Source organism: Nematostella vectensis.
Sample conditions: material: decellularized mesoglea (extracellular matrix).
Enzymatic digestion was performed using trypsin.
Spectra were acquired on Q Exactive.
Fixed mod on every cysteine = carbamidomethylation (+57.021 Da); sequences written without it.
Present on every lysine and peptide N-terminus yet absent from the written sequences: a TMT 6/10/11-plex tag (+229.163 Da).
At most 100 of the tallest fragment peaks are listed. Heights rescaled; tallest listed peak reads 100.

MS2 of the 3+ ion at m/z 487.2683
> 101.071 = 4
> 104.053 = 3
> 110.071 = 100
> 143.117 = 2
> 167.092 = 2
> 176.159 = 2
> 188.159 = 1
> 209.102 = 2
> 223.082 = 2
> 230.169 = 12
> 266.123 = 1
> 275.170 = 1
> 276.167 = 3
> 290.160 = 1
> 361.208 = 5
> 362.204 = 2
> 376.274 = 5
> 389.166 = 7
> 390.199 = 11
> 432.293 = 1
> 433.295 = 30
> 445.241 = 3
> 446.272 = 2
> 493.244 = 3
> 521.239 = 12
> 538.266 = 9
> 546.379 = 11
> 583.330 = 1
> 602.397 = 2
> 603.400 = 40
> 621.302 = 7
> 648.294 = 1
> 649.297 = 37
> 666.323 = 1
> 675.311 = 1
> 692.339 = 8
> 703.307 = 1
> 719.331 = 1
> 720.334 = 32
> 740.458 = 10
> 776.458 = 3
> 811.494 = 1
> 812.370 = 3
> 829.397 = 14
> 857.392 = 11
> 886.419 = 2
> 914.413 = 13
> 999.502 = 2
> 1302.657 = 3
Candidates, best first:
* CMQAHGIGK, probability 0.99
PTMs: only the fixed ones; Explained intensity: 87%; Backbone bonds with an ion: 8 of 8; Protein: Failed axon connections homolog (NEMVEDRAFT_v1g98829, A7RZI7); Location: 141-149; Species: Nematostella vectensis; Neutral mass: 1458.783 Da; Stretches of unproven order: none
What each peak is:
imm(Q)	101.071
imm(M)	104.053
imm(H)	110.071
internal AH	209.102
cleaved tag	230.169
internal AHG	266.123
a1	362.204
y1	376.274
b1	390.199
y2	433.295
a2	493.244
b2	521.239
y3	546.379
y4	603.400
a3	621.302
b3	649.297
a4	692.339
b4-NH3	703.307
b4	720.334
y5	740.458
y6	811.494
a5	829.397
b5	857.392
a6	886.419
b6	914.413